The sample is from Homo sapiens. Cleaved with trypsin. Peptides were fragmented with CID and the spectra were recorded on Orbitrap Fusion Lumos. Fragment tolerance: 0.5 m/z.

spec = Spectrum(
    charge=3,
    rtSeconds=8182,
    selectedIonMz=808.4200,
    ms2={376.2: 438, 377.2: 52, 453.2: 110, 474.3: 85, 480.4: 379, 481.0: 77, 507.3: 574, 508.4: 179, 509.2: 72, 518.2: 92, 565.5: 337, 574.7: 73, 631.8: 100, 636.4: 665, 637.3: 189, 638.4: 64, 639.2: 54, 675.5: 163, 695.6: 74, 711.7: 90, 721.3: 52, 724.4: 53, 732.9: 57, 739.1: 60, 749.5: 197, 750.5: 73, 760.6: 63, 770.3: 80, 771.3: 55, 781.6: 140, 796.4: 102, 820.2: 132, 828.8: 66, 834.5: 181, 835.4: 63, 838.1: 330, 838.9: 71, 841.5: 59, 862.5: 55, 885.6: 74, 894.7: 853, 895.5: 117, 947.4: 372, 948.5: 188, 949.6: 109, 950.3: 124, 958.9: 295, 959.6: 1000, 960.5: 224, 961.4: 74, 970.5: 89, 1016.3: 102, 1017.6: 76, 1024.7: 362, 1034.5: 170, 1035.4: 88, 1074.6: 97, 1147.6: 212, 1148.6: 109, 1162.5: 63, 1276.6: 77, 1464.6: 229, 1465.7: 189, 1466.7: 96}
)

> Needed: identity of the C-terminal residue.
K = lysine.

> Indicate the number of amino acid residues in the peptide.
17 amino acid residues.

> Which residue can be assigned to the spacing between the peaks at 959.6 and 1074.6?
For a gap of 115.0, the match is aspartate (D), with residue mass 115.0.

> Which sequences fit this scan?
[TMT6plex]-SEDC[Carbamidomethyl]ILSLDSDPLLEMK[TMT6plex] 0.99

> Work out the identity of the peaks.
y1+ +K[TMT6plex] at 376.2; y2+ +M at 507.3; y3+ +E at 636.4; y4+ +L at 749.5; y5+ +L at 862.5; y6+ +P at 959.6; y6++ at 480.4; y7+ +D at 1074.6; y9+ +DS at 1276.6; y10++ +L at 695.6; y11++ +S at 739.1; b4+ at 721.3; b5+ +I at 834.5; b6+ +L at 947.4; b6++ at 474.3; b7+ +S at 1034.5; b8+ +L at 1147.6; b9++ +D at 631.8; b10++ +S at 675.5; b11+ +D at 1464.6; b11++ at 732.9; b12++ +P at 781.6; b13++ +L at 838.1; b14++ +L at 894.7; b15++ +E at 958.9; b16++ +M at 1024.7; b8-H2O++ at 565.5; b13-H2O++ at 828.8; b14-H2O++ at 885.6; y1+ M+1 at 377.2; y2+ M+1 at 508.4; y3+ M+1 at 637.3; y4+ M+1 at 750.5; b5+ M+1 at 835.4; b6+ M+1 at 948.5; y6+ M+1 at 960.5; b7+ M+1 at 1035.4; b8+ M+1 at 1148.6; b11+ M+1 at 1465.7

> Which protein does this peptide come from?
Wings apart-like protein homolog (WAPL, Q7Z5K2), residues 248 to 264.

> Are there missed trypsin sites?
No missed sites.

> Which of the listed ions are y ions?
y1, y2, y3, y4, y5, y6, y7, y9, y10 and y11.